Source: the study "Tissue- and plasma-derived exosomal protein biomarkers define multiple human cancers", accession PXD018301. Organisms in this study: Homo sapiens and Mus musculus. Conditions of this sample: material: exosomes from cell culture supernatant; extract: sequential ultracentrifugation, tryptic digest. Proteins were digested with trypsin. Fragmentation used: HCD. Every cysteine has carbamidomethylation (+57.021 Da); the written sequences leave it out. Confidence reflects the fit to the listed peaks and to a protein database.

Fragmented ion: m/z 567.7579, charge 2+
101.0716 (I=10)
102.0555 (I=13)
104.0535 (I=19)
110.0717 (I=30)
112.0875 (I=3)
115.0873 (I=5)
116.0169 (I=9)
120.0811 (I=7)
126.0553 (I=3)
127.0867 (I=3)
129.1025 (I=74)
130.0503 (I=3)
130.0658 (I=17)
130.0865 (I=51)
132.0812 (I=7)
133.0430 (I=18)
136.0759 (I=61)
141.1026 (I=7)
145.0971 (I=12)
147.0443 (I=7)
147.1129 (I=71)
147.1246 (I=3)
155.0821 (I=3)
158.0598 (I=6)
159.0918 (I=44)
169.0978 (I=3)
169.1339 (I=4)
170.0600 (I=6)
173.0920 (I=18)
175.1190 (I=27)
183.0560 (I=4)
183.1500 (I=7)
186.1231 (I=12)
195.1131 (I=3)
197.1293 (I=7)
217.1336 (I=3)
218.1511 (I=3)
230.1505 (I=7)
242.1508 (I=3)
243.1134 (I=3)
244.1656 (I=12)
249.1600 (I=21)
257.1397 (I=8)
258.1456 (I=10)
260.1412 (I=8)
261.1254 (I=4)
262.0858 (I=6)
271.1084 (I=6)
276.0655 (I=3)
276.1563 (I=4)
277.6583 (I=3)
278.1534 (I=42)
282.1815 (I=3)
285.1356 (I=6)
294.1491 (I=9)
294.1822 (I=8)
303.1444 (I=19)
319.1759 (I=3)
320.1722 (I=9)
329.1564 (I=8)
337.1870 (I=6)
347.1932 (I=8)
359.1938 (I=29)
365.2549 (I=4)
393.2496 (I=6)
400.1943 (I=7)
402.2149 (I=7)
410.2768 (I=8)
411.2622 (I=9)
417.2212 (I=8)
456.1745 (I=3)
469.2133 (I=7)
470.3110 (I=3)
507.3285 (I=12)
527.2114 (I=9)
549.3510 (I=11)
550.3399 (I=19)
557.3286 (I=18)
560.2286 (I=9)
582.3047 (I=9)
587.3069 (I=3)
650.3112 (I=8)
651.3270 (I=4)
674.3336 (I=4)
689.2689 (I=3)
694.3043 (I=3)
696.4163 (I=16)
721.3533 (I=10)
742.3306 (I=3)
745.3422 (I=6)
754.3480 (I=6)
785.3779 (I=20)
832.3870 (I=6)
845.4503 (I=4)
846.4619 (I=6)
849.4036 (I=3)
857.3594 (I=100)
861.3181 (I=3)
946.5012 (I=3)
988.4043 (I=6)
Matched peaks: 147.1129 [y1]; 278.1534 [y2]; 320.1722 [b2]; 582.3047 [b4]; 742.3306 [b5]; 857.3594 [b6]; 988.4043 [b7]; 129.1025 [y1-H2O]; 130.0865 [y1-NH3]; 260.1412 [y2-H2O]; 261.1254 [y2-NH3]; 303.1444 [b2-NH3]; 402.2149 [b3-NH3]; 104.0535 [M immonium]; 112.0875 [R-NH3 immonium]; 133.0430 [C(cam) immonium]; 136.0759 [Y immonium]
ID: YRVYCDMK
Match probability: 0.98
Elemental formula: C49H75N13O14S2; Monoisotopic mass: 1133.4998 Da; Precursor error: +1.3 ppm; Protein match: Fibrinogen beta chain (Fgb, Q8K0E8); Position in protein: 256-263; Taxon: Mus musculus; Measured neutral mass: 1133.501 Da; Cleavage: one end was not made by the enzyme; Residues whose order the peaks leave open: Y1-R2, V3-Y4